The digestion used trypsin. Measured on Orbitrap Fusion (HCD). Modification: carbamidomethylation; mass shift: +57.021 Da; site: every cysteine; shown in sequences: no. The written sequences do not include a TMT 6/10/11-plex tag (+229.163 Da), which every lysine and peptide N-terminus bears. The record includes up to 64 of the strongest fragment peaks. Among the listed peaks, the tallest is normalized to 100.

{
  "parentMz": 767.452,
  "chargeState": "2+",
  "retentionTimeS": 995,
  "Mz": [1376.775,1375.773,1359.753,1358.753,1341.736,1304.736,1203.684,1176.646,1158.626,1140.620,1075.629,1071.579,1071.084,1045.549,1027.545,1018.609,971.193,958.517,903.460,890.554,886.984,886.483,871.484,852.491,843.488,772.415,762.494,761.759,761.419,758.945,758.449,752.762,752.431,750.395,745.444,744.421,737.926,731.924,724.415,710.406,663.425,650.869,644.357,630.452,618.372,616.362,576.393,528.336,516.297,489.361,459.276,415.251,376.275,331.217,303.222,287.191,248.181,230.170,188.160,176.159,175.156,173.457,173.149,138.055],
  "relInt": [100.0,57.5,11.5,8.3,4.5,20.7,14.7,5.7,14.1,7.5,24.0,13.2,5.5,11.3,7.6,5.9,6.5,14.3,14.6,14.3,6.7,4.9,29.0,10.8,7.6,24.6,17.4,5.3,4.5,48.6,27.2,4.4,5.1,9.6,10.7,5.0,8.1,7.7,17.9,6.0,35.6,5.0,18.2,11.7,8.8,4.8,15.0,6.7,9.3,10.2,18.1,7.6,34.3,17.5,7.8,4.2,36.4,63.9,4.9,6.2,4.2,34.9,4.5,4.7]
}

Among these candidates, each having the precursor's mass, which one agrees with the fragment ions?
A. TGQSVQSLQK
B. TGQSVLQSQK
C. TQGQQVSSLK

TQGQQVSSLK (C).

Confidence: 99%
Peaks accounted for:
376.28 y1
489.36 y2
576.39 y3
663.43 y4
762.49 y5
890.55 y6
1018.61 y7
1075.63 y8
1203.68 y9
331.22 b1
459.28 b2
516.30 b3
644.36 b4
772.42 b5
871.48 b6
958.52 b7
1045.55 b8
1158.63 b9
1027.55 b8-H2O
1140.62 b9-H2O
303.22 a1
616.36 a4
744.42 a5
843.49 a6
758.45 precursor-H2O²⁺
758.95 precursor-NH3²⁺
230.17 whole tag